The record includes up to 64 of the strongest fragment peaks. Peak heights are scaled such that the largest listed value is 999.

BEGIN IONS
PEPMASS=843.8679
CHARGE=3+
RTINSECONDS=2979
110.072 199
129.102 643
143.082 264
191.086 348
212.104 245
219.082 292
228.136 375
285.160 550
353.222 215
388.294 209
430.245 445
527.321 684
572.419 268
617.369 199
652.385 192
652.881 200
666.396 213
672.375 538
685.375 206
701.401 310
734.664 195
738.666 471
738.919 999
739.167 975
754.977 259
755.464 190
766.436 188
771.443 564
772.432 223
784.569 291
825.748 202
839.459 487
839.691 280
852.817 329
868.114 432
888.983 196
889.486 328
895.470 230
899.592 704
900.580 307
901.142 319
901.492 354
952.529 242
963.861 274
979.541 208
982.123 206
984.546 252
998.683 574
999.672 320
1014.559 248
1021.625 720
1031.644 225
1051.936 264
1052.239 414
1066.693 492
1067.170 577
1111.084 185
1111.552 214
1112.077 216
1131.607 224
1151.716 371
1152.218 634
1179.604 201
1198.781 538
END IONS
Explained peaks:
mz,ion
388.29,y3 +LKK
572.42,y5 +AI
784.57,y7 +LV
899.59,y8 +D
1198.78,y11 +SLV
754.98,y14++ +PNV
1151.72,y22++
228.14,b2 +LN
285.16,b3 +G
1021.63,b10
666.40,b13++ +PNV
129.10,y1-H2O
701.40,b14-NH3++
1152.22,y22++ iso1
Sequences that fit: {"LNGLAVRVPTPNVSLVDLVAILKK": "90%"}
PTMs: none | Monoisotopic mass: 2528.5418 Da | Precursor error: +15.8 ppm | Bonds covered: 8 of 23

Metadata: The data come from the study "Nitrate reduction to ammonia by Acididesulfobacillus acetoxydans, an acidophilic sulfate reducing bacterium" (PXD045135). In terms of species, the sample is from Acididesulfobacillus acetoxydans. The sample: strain: DSM 29876; material: cells; medium: anoxic basal medium with glycerol and yeast extract; time: mid-exponential phase; treatment: sulfate as electron acceptor (20 mM sulfate). The proteins were cleaved with trypsin. Instrument: Orbitrap Exploris 480 (fragmentation by HCD).